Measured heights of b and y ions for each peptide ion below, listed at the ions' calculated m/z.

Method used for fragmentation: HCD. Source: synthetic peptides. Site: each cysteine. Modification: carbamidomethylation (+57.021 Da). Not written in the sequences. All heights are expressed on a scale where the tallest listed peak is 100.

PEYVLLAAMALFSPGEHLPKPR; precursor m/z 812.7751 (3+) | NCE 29
[
175.119	71 <y1>
227.103	89 <b2>
249.163	21 <y4^2+>
272.172	32 <y2>
390.166	80 <b3>
489.234	63 <b4>
497.319	40 <y4>
515.793	30 <y9^2+>
602.318	53 <b5>
689.385	52 <y12^2+>
715.403	37 <b6>
724.904	36 <y13^2+>
786.440	35 <b7>
790.424	74 <y14^2+>
825.943	65 <y15^2+>
861.461	100 <y16^2+>
918.003	53 <y17^2+>
974.545	88 <y18^2+>
1024.080	38 <y19^2+>
1030.579	54 <y9>
1105.611	82 <y20^2+>
1117.611	56 <y10>
1170.133	47 <y21^2+>
]

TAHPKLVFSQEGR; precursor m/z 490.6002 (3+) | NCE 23
[
173.092	13 <b2>
175.119	1 <y1>
232.140	12 <y2>
245.124	3 <y4^2+>
268.153	1 <b5^2+>
288.640	11 <y5^2+>
310.151	47 <b3>
324.695	2 <b6^2+>
361.183	17 <y3>
362.175	22 <y6^2+>
374.229	28 <b7^2+>
407.204	1 <b4>
411.709	2 <y7^2+>
447.763	25 <b8^2+>
489.242	22 <y4>
532.298	3 <y9^2+>
535.299	4 <b5>
555.309	3 <b10^2+>
576.274	48 <y5>
580.825	100 <y10^2+>
619.830	4 <b11^2+>
648.383	4 <b6>
649.354	28 <y11^2+>
684.873	2 <y12^2+>
723.342	29 <y6>
747.451	9 <b7>
822.410	3 <y7>
894.520	3 <b8>
935.495	3 <y8>
981.552	1 <b9>
1063.589	1 <y9>
]

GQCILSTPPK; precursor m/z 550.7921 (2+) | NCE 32
[
147.113	4 <y1>
186.087	34 <b2>
244.166	14 <y2>
341.218	100 <y3>
346.118	22 <b3>
378.237	1 <y7^2+>
442.266	12 <y4>
458.252	4 <y8^2+>
459.202	2 <b4>
529.298	17 <y5>
572.286	1 <b5>
642.382	37 <y6>
659.318	1 <b6>
755.466	19 <y7>
760.366	1 <b7>
915.497	35 <y8>
]

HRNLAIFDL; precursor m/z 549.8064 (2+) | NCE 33
[
132.102	17 <y1>
247.129	32 <y2>
261.151	15 <b4^2+>
294.167	6 <b2>
296.669	77 <b5^2+>
353.211	40 <b6^2+>
394.197	7 <y3>
408.210	4 <b3>
426.746	9 <b7^2+>
484.259	41 <b8^2+>
521.294	11 <b4>
592.331	100 <b5>
705.415	99 <b6>
852.484	24 <b7>
961.547	2 <y8>
967.511	31 <b8>
]

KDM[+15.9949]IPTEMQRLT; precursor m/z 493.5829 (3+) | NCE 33
[
120.066	50 <y1>
196.086	1 <b3^2+>
244.129	9 <b2>
301.154	5 <b5^2+>
324.679	10 <y5^2+>
351.678	4 <b6^2+>
389.251	26 <y3>
391.165	17 <b3>
416.199	8 <b7^2+>
488.250	23 <y8^2+>
504.249	100 <b4>
517.309	83 <y4>
601.301	4 <b5>
623.800	8 <b10^2+>
648.350	79 <y5>
680.342	2 <b11^2+>
702.349	10 <b6>
777.392	40 <y6>
831.392	14 <b7>
878.440	15 <y7>
975.493	3 <y8>
]

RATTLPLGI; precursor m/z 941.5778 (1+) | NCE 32
[
228.146	10 <b2>
302.207	9 <y3>
329.193	11 <b3>
399.260	100 <y4>
430.241	28 <b4>
512.344	11 <y5>
543.325	70 <b5>
753.462	18 <b7>
810.483	33 <b8>
]

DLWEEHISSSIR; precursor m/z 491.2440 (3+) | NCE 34
[
175.119	73 <y1>
229.118	40 <b2>
288.203	11 <y2>
375.235	8 <y3>
400.225	46 <y7^2+>
415.198	2 <b3>
462.267	18 <y4>
464.746	24 <y8^2+>
529.267	38 <y9^2+>
549.299	98 <y5>
622.307	100 <y10^2+>
662.383	45 <y6>
678.849	2 <y11^2+>
799.442	19 <y7>
928.485	17 <y8>
1057.527	4 <y9>
]

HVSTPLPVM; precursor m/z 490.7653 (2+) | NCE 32
[
150.058	18 <y1>
237.135	21 <b2>
249.127	9 <y2>
261.637	12 <b5^2+>
318.179	4 <b6^2+>
324.167	2 <b3>
346.180	26 <y3>
366.706	12 <b7^2+>
425.214	21 <b4>
522.267	2 <b5>
635.351	100 <b6>
831.472	6 <b8>
]

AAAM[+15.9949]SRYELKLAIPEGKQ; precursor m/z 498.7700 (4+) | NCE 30
[
143.081	27 <b2>
147.076	21 <y1>
214.119	4 <b3>
275.171	5 <y2>
279.648	53 <y5^2+>
302.647	1 <b6^2+>
332.193	16 <y3>
336.190	2 <y6^2+>
361.154	1 <b4>
417.557	1 <b11^3+>
441.236	1 <b12^3+>
448.700	1 <b8^2+>
461.235	9 <y4>
492.298	1 <y9^2+>
505.242	1 <b9^2+>
544.642	2 <y14^3+>
548.840	2 <y10^2+>
558.288	100 <y5>
569.290	4 <b10^2+>
593.654	2 <y15^3+>
604.287	2 <b6>
617.333	29 <y16^3+>
625.832	14 <b11^2+>
641.012	14 <y17^3+>
661.350	14 <b12^2+>
671.372	8 <y6>
717.892	2 <b13^2+>
742.409	7 <y7>
855.493	5 <y8>
896.393	3 <b8>
983.588	1 <y9>
1009.477	5 <b9>
1137.572	1 <b10>
]

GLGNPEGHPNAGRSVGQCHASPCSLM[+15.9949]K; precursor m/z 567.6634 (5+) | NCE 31
[
147.113	22 <y1>
171.113	100 <b2>
228.134	29 <b3>
294.148	24 <y2>
342.177	19 <b4>
376.177	26 <y6^2+>
551.257	17 <b12^2+>
625.294	29 <b7>
659.301	14 <y18^3+>
666.310	13 <b20^3+>
691.652	96 <y19^3+>
737.339	22 <y20^3+>
751.348	57 <y6>
756.346	66 <y21^3+>
799.360	40 <y22^3+>
831.711	88 <y23^3+>
838.380	52 <y7>
909.417	26 <y8>
1036.975	29 <y19^2+>
]